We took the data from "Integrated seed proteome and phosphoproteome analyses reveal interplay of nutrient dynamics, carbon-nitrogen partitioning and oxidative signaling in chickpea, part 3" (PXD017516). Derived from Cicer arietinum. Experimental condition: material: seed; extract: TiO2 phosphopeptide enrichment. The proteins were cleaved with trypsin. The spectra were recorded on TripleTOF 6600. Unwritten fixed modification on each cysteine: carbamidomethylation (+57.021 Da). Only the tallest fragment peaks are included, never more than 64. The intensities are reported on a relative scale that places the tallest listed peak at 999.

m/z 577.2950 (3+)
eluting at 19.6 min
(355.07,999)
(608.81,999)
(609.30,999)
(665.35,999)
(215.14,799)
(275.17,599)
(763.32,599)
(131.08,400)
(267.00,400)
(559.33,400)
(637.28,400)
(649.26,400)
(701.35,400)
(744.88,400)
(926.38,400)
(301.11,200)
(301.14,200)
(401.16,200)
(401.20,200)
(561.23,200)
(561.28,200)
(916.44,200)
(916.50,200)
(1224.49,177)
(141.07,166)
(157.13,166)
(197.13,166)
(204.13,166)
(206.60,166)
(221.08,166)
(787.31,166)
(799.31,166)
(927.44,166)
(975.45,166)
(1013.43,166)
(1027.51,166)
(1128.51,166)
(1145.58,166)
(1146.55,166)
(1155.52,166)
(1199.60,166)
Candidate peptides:
1. ELSAIAGGDNKDANVAGK 0.90
Chemical formula: C71H120N22O28
Monoisotopic mass: 1728.8642 Da
Cleavages seen: 6 of 17
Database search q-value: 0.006
Species: Cicer arietinum
Residues the ladder does not order: E1-A4, G7-D9, N10-D12, A13-V15, A16-K18
Fragment matches: [(215.14, "a2"), (275.17, "y3"), (401.20, "b4"), (559.33, "y6"), (608.81, "y13²⁺"), (665.35, "y14²⁺"), (916.50, "y9"), (1128.51, "y12-NH3"), (1145.58, "y12"), (1199.60, "y13-NH3")]